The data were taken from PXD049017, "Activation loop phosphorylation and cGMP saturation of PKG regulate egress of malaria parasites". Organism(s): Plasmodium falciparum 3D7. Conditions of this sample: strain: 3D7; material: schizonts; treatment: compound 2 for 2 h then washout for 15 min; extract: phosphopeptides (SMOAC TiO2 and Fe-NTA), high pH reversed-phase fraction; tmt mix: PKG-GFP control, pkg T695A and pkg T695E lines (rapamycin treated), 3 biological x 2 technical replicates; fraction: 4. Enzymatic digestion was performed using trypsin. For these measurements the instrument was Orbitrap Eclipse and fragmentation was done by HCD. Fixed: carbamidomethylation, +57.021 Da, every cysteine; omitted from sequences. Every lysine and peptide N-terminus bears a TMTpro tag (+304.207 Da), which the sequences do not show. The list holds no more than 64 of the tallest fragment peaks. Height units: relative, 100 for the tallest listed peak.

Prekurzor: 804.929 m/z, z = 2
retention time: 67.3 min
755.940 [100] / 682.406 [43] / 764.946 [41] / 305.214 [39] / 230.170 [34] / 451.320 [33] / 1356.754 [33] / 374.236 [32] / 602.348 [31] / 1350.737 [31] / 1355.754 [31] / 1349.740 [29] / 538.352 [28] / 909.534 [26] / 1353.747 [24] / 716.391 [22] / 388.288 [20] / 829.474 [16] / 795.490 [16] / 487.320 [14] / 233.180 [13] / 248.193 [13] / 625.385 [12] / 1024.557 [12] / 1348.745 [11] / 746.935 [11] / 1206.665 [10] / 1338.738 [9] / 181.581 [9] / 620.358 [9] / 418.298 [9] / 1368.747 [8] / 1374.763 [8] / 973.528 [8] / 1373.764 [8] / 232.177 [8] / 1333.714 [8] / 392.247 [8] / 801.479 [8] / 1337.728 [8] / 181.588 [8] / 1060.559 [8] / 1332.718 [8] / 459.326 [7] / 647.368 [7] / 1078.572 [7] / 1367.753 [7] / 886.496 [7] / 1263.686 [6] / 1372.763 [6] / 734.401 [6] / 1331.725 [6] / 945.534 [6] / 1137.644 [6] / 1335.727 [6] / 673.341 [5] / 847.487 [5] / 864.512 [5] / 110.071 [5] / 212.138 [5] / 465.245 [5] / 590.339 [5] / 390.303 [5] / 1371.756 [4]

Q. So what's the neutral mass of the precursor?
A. Result 1607.843 Da; calc: (m/z − 1.00728) × 2.

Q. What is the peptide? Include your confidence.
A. S[+79.9663]IDNLGSSK
Conf.: 0.99

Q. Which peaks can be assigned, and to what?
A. 755.940 precursor-H3PO4 2+; 682.406 y4; 305.214 intact tag; 451.320 y1; 602.348 b3-H3PO4; 538.352 y2; 909.534 y6; 716.391 b4-H3PO4; 829.474 b5-H3PO4; 795.490 y5; 487.320 b2-H3PO4; 625.385 y3; 1024.557 y7; 973.528 b7-H3PO4; 1060.559 b8-H3PO4; 886.496 b6-H3PO4; 1137.644 y8